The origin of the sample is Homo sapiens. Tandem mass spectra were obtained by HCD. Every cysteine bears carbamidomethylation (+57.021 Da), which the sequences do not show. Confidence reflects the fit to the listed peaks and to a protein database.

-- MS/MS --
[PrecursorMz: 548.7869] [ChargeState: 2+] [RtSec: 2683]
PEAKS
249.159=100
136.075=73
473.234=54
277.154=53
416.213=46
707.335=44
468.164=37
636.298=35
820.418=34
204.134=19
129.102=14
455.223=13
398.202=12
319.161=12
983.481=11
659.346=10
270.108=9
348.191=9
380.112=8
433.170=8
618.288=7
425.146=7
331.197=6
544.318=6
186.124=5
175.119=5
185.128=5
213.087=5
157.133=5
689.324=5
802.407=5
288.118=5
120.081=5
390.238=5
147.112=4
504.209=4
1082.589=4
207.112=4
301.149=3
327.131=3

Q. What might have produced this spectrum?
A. IYIAYGPN[+0.9840]GK (prob. 99%)

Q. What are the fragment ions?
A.
147.112 y1
204.134 y2
319.161 y3
416.213 y4
473.234 y5
636.298 y6
707.335 y7
820.418 y8
983.481 y9
277.154 b2
390.238 b3
129.102 y1-18
186.124 y2-18
301.149 y3-18
398.202 y4-18
249.159 a2
157.133 internal IA-28
185.128 internal IA
213.087 internal PN[+0.9840]
270.108 internal GPN[+0.9840]
327.131 internal GPN[+0.9840]G
348.191 internal YIA
433.170 internal YGPN[+0.9840]
136.075 Imm-Y